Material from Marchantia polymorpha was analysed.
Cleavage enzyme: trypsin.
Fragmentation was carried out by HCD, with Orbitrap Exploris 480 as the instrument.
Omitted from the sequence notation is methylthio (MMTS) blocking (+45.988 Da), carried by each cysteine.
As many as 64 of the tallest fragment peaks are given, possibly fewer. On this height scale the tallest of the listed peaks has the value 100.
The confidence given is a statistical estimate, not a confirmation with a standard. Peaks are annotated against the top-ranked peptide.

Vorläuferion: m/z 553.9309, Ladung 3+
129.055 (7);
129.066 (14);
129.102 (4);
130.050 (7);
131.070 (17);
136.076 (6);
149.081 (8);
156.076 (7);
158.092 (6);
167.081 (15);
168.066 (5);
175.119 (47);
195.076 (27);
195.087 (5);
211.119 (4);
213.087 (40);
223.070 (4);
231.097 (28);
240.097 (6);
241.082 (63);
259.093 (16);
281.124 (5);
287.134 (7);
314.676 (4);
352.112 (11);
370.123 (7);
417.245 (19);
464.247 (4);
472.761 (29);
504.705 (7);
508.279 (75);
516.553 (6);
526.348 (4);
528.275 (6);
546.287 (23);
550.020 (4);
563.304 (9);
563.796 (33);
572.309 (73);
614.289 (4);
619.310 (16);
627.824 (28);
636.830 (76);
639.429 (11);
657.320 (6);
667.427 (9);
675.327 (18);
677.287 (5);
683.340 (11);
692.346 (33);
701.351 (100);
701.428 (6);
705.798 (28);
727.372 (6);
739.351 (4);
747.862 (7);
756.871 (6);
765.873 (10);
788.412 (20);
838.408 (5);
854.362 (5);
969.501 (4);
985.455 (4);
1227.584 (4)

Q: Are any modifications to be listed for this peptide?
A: No.

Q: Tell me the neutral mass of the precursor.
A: By the relation M = (m/z − 1.00728) × 3, M is 1658.771 Da.

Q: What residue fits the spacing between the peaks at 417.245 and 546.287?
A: Difference 129.042, in line with glutamate (E) (residue mass 129.043).

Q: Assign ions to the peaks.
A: y11(2+) = 701.351, y10(2+) = 636.830, y8(2+) = 508.279, y9(2+) = 572.309, b2-H2O = 241.082, y1 = 175.119, y11-H2O(2+) = 692.346, y9-NH3(2+) = 563.796, y7(2+) = 472.761, y10-H2O(2+) = 627.824, a2 = 231.097, y4 = 546.287, y6 = 788.412, y3 = 417.245, y5 = 675.327, b2 = 259.093, y12(2+) = 765.873, y9-H2O(2+) = 563.304, b3-H2O = 370.123, y2-NH3 = 287.134, y12-H2O(2+) = 756.871, y5-H2O = 657.320, y4-H2O = 528.275, y1-NH3 = 158.092, b7-H2O = 854.362, b8 = 985.455, y7-NH3(2+) = 464.247

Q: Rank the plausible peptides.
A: EEEEQARLEELER
Confidence in the match: 99%

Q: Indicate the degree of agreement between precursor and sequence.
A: The m/z should be 553.9322 in theory, so the error is -2.3 ppm.

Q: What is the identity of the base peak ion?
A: The peak at m/z 701.351 comes from y11(2+), that is, the last 11 residues (EEQARLEELER), charge 2+.

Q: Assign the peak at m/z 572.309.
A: The signal at m/z 572.309 corresponds to y9(2+), namely the last 9 residues (QARLEELER), charge 2+.